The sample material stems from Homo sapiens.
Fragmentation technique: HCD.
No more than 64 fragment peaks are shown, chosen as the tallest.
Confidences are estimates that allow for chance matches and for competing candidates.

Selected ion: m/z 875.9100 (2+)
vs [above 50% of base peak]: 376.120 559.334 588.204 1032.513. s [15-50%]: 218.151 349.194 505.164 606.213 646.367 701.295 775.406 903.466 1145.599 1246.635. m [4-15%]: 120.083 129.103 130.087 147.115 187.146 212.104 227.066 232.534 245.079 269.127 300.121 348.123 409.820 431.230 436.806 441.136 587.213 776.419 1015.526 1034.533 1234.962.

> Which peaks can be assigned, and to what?
y1 +K: 147.115
y2 +A: 218.151
y3 +M: 349.194
y5 +PI: 559.334
y6 +S: 646.367
y7 +E: 775.406
y8 +Q: 903.466
y9 +E: 1032.513
y10 +I: 1145.599
y11 +T: 1246.635
b4: 505.164
b5 +T: 606.213
y1-H2O: 129.103
y1-NH3: 130.087
b5-H2O: 588.204
b6-H2O: 701.295

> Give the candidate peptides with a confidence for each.
- [+43.0058]-SDMQTIEQESPIMAK (prob. 99%)